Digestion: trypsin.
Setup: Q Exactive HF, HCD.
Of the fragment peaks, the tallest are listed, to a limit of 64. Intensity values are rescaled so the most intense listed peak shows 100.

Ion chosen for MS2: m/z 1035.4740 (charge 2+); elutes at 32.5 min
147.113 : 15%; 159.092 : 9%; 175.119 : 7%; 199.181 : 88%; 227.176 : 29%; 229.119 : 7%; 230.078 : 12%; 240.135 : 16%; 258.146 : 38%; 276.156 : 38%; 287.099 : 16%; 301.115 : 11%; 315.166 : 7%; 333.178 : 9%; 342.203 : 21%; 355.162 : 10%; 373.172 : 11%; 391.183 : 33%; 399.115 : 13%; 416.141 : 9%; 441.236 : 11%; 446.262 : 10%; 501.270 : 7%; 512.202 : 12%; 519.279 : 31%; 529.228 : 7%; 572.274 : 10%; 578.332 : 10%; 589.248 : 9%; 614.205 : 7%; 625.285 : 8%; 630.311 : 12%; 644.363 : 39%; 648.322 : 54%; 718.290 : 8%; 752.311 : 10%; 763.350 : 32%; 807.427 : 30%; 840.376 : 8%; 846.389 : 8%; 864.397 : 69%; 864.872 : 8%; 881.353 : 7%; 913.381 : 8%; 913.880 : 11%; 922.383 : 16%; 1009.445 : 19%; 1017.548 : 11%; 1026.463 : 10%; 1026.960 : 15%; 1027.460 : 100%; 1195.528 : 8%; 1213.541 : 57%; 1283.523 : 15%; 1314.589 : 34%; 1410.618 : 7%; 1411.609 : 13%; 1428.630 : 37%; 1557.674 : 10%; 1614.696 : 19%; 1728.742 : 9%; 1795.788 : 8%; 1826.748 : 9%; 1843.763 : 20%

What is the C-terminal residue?
Lysine, i.e. K.

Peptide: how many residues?
17 amino acid residues.

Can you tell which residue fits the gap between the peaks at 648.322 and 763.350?
A gap of 115.028 fits aspartate (D), residue mass 115.027.

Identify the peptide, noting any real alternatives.
LIDNGENTWYTDEKDEK
Confidence: confident, 99%
Other contenders: none found

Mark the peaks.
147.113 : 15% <y1+>; 159.092 : 9% <immonium W>; 175.119 : 7% <?>; 199.181 : 88% <a2+>; 227.176 : 29% <b2+>; 229.119 : 7% <internal-ID>; 230.078 : 12% <internal-DN>; 240.135 : 16% <?>; 258.146 : 38% <y2-H2O+>; 276.156 : 38% <y2+>; 287.099 : 16% <internal-DNG>; 301.115 : 11% <internal-NGE>; 315.166 : 7% <?>; 333.178 : 9% <?>; 342.203 : 21% <b3+>; 355.162 : 10% <?>; 373.172 : 11% <y3-H2O+>; 391.183 : 33% <y3+>; 399.115 : 13% <?>; 416.141 : 9% <internal-DNGE>; 441.236 : 11% <?>; 446.262 : 10% <?>; 501.270 : 7% <y4-H2O+>; 512.202 : 12% <?>; 519.279 : 31% <y4+>; 529.228 : 7% <?>; 572.274 : 10% <?>; 578.332 : 10% <?>; 589.248 : 9% <?>; 614.205 : 7% <?>; 625.285 : 8% <b6-NH3+>; 630.311 : 12% <y5-H2O+>; 644.363 : 39% <?>; 648.322 : 54% <y5+>; 718.290 : 8% <?>; 752.311 : 10% <?>; 763.350 : 32% <y6+>; 807.427 : 30% <?>; 840.376 : 8% <b14++>; 846.389 : 8% <y7-H2O+>; 864.397 : 69% <y7+>; 864.872 : 8% <y14++>; 881.353 : 7% <?>; 913.381 : 8% <y15-H2O++>; 913.880 : 11% <y15-NH3++>; 922.383 : 16% <y15++>; 1009.445 : 19% <y8-H2O+>; 1017.548 : 11% <?>; 1026.463 : 10% <precursor-H2O++>; 1026.960 : 15% <precursor-NH3++>; 1027.460 : 100% <y8+>; 1195.528 : 8% <y9-H2O+>; 1213.541 : 57% <y9+>; 1283.523 : 15% <?>; 1314.589 : 34% <y10+>; 1410.618 : 7% <y11-H2O+>; 1411.609 : 13% <y11-NH3+>; 1428.630 : 37% <y11+>; 1557.674 : 10% <y12+>; 1614.696 : 19% <y13+>; 1728.742 : 9% <y14+>; 1795.788 : 8% <?>; 1826.748 : 9% <y15-NH3+>; 1843.763 : 20% <y15+>

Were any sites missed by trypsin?
1 in total, after K14.

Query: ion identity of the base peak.
The ion observed at m/z 1027.460 is y8+. It represents the last 8 residues (YTDEKDEK), charge 1+.

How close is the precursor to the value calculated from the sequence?
Compared with the calculated m/z (1035.4685), the error amounts to +5.3 ppm.

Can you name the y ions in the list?
y1, y2, y3, y4, y5, y6, y7, y8, y9, y10, y11, y12, y13, y14 and y15.